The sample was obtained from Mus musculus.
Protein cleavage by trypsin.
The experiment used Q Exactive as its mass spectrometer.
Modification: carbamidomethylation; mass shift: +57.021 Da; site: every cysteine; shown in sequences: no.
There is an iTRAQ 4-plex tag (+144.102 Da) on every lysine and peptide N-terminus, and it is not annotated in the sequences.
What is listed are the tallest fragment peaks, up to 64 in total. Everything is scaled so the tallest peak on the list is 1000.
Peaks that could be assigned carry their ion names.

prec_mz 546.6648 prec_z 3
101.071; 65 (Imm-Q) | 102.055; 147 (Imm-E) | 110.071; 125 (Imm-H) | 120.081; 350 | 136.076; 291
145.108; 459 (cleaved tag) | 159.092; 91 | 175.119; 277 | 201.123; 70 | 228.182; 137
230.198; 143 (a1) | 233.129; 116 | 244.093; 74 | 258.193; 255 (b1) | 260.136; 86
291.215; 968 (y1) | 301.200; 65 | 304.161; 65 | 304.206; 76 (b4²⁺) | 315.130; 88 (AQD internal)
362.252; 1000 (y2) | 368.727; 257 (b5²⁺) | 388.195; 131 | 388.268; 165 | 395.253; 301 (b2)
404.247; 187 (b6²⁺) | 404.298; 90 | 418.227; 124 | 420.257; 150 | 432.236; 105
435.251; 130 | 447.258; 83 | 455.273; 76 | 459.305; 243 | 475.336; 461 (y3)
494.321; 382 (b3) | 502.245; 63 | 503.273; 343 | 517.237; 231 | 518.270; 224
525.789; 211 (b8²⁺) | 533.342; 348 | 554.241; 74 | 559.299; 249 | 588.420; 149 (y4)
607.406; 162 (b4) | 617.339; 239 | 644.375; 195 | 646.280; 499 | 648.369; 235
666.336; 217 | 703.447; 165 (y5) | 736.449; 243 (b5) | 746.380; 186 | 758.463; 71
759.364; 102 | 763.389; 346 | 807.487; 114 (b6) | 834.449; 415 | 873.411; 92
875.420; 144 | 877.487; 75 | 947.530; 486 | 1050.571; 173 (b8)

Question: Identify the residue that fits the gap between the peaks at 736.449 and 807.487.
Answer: Gap of 71.038 observed, consistent with residue mass 71.037 for alanine (A).

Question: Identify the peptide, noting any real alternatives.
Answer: {"IHVLEAQDLIAK": "99%"}

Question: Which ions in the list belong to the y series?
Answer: y1, y2, y3, y4 and y5.